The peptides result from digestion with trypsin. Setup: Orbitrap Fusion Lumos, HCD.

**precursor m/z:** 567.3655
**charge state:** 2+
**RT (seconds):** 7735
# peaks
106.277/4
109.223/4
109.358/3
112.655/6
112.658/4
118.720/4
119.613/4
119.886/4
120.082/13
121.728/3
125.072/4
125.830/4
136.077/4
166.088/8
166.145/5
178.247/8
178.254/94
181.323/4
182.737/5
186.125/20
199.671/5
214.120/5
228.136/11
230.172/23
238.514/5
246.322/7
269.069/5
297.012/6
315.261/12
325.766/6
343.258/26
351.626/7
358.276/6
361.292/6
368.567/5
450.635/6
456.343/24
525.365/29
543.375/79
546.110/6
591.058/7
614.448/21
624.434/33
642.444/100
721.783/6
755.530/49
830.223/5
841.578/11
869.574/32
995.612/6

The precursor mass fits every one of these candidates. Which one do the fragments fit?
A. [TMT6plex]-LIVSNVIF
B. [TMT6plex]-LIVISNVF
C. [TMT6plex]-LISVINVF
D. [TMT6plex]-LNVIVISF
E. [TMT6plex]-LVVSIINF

(C)
Series b and y, matched ions: 4 for A, 5 for B, 7 for C, 2 for D and 2 for E.

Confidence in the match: very high
Peak annotations:
642.444 → b(4)
543.375 → b(3)
755.530 → b(5)
624.434 → b(4)-H2O
869.574 → b(6)
525.365 → b(3)-H2O
343.258 → b(1)
456.343 → b(2)
230.172 → tag ion
614.448 → a(4)
186.125 → internal NV-CO
120.082 → imm F
315.261 → a(1)
841.578 → a(6)
228.136 → internal IN
166.088 → y(1)
214.120 → internal NV